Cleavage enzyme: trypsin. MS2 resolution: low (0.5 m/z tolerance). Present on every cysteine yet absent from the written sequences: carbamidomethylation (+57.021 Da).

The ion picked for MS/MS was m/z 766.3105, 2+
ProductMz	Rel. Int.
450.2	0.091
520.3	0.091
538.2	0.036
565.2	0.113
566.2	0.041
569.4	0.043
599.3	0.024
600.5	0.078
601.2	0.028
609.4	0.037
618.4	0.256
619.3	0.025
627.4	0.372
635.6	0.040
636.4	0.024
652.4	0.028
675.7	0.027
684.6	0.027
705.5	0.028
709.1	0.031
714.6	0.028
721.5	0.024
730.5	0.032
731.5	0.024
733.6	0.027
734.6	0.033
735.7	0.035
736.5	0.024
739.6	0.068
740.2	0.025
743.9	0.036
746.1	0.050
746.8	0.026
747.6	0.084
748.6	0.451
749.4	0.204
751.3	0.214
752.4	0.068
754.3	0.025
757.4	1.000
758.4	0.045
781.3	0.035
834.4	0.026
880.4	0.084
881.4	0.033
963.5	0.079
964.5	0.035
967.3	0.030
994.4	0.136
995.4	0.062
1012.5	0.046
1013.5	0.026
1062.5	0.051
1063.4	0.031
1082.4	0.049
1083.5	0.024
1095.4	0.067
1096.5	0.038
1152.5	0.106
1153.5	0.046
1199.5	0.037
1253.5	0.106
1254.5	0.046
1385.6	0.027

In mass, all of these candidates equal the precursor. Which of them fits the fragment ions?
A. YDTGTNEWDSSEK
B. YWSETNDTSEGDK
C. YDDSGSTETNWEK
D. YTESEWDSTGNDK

The answer is A. Matched b and y ion counts: 16 for A, 7 for B, 7 for C and 4 for D.

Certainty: 99%
Fragment matches: {"450.2": "y4", "520.3": "b5-H2O", "538.2": "b5", "565.2": "y5", "566.2": "y5 13C", "618.4": "y11-H2O^2", "627.4": "y11^2", "751.3": "y6", "752.4": "y6 13C", "757.4": "p-H2O^2", "781.3": "b7", "880.4": "y7", "881.4": "y7 13C", "967.3": "b8", "994.4": "y8", "995.4": "y8 13C", "1082.4": "b9", "1083.5": "b9 13C", "1095.4": "y9", "1096.5": "y9 13C", "1152.5": "y10", "1153.5": "y10 13C", "1253.5": "y11", "1254.5": "y11 13C", "1385.6": "b12"}